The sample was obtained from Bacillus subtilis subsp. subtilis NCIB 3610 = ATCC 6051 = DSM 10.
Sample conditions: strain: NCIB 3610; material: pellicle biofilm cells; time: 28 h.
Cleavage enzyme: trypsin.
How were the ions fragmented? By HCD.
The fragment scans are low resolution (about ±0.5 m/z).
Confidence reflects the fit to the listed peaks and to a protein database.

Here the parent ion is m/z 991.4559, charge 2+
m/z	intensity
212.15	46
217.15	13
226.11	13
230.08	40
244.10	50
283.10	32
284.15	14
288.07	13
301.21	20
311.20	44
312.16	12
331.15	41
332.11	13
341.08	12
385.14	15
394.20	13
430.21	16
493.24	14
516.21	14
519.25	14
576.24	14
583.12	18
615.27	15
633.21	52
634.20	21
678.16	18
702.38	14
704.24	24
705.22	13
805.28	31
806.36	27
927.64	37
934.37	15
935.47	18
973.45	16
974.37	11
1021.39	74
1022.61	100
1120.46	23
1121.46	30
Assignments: y2 +PK = 244.10; y3 +S = 331.15; y5 +GM = 519.25; y6 +G = 576.24; y7 +G = 633.21; y8 +A = 704.24; y9 +T = 805.28; y10 +E = 934.37; y11 +S = 1021.39; y12 +V = 1120.46; b3 +AAS = 230.08; b5 +VT = 430.21; y2-H2O = 226.11; y7-H2O = 615.27; b4-H2O = 311.20; a4 = 301.21; y7 iso1 = 634.20; y8 iso1 = 705.22
Potential peptides: {"AASVTDSETVSETAGGGMSPK": 0.99}
Modified residues: none | Error: +1.3 ppm | Bonds covered: 12 of 20 | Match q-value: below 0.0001 | Source protein: Teichuronic acid biosynthesis protein TuaF (tuaF, O32269) | Position in protein: 178-198 | Species: Bacillus subtilis | Neutral mass: 1980.897 Da | Order not fixed by the main ion series: A1-S3, V4-T5, D6-T9, G17-M18, P20-K21